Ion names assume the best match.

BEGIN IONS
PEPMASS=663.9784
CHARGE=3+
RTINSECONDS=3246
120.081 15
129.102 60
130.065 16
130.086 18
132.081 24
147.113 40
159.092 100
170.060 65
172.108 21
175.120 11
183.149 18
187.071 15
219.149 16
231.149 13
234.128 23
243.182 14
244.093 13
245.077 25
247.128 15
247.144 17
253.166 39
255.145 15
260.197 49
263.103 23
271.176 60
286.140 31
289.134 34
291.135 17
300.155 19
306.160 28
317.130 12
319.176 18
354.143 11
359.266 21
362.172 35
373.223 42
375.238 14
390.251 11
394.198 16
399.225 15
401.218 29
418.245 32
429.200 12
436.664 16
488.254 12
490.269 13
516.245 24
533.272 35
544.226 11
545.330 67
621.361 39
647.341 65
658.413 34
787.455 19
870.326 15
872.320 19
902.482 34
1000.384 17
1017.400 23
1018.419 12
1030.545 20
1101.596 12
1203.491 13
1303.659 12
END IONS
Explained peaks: y1 +K 147.113 | y2 +I 260.197 | y3 +V 359.266 | y5 +GE 545.330 | y6 +L 658.413 | y7 +E 787.455 | y8 +D 902.482 | y10 +GA 1030.545 | b9 1017.400 | y1-H2O 129.102 | y1-NH3 130.086 | a2 306.160 | internal DAG 244.093 | internal GEV 286.140 | internal ELG 300.155 | internal TDH 354.143 | internal LGEV 399.225 | internal ADEL 429.200 | F immonium 120.081 | W immonium 159.092
Leading candidate: WFTDHSDAGADELGEVIK (99%)
Theoretical neutral mass: 1988.9116 Da
Error: +0.9 ppm
Backbone bonds with an ion: 9 of 17
From protein: Protein SET (SET, Q01105)
Protein's organism: Homo sapiens
Measured neutral mass: 1988.913 Da
Order not shown by the fragments: W1-A8, G14-E15

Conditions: Species of origin: Homo sapiens. Sample details: clinical group: histologically normal; time: adult; material: monocytes; extract: basic reversed-phase peptide fractionation; method: basic reversed-phase fractionation, LTQ Orbitrap Elite; fraction: 07. The spectra were recorded with HCD fragmentation.